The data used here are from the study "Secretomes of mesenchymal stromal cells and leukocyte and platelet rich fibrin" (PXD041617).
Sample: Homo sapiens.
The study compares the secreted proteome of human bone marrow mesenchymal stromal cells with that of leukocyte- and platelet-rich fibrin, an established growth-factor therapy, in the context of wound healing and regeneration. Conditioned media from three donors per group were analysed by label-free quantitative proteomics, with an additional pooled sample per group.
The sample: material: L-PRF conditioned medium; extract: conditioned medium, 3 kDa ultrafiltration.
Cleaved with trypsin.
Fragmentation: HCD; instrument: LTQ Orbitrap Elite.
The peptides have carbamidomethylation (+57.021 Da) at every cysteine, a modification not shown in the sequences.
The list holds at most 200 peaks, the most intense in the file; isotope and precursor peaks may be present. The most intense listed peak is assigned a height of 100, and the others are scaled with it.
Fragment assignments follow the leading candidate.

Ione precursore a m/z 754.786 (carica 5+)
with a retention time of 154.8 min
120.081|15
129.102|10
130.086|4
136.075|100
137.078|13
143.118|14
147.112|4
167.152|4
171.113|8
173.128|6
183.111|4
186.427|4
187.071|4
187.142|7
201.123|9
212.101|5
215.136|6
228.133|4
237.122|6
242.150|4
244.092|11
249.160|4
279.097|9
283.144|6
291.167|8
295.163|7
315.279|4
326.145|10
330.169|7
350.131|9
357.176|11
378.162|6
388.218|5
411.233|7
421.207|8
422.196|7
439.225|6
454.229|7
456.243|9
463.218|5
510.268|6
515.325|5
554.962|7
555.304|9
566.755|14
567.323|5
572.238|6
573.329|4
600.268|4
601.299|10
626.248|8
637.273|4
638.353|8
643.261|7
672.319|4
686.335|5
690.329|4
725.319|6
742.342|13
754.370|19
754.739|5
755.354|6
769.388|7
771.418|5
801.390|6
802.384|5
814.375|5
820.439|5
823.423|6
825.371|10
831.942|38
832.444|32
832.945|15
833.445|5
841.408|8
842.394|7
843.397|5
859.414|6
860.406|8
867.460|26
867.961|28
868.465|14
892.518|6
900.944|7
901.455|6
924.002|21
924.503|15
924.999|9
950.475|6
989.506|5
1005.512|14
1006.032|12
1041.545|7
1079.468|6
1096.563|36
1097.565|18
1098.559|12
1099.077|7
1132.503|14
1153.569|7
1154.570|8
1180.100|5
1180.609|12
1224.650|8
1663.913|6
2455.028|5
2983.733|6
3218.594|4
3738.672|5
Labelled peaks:
y1 +K	147.112
y3 +GS	291.167
y4 +Y	454.229
y5 +F	601.299
y7 +AE	801.390
y10 +PVV	1096.563
y11 +K	1224.650
y15^2+	831.942
y15^3+	554.962
y16^2+ +A	867.460
y17^2+ +L	924.002
y21^2+	1180.100
b6	572.238
b7 +A	643.261
b8 +V	742.342
y1-H2O	129.102
y1-NH3	130.086
y15-NH3^2+	823.423
b7-NH3	626.248
b8-NH3	725.319
b9-H2O	825.371
internal AV-CO	143.118
internal AV	171.113
internal VT-CO	173.128
internal VT-H2O	183.111
internal AD	187.071
internal VT	201.123
internal PN	212.101
internal NL	228.133
internal AGL	242.150
internal NE	244.092
internal YD	279.097
internal PNN	326.145
internal YDA	350.131
internal ADAV	357.176
internal VYD	378.162
internal DAYL	463.218
internal PNNLK	567.323
immonium F	120.081
immonium Y	136.075
immonium Y 13C	137.078
y15^2+ 13C	832.444
y15^2+ 13C2	832.945
y15^2+ 13C3	833.445
y16^2+ 13C	867.961
y16^2+ 13C2	868.465
y17^2+ 13C	924.503
y17^2+ 13C2	924.999
y10 13C	1097.565
y10 13C2	1098.559
y21^2+ 13C	1180.609
Candidates:
- AANEADAVTLDAGLVYDAYLAPNNLKPVVAEFYGSK (90%)
Chemical formula: C171H261N41O55
Backbone bonds with an ion: 14 of 35
Organism: Homo sapiens
Measured neutral mass: 3768.894 Da
Peptide ends: one end was not made by the enzyme
Order taken from the database: A1-D6, T9-V15, Y16-Y19, P22-L25, P27-V29, A30-E31, G34-S35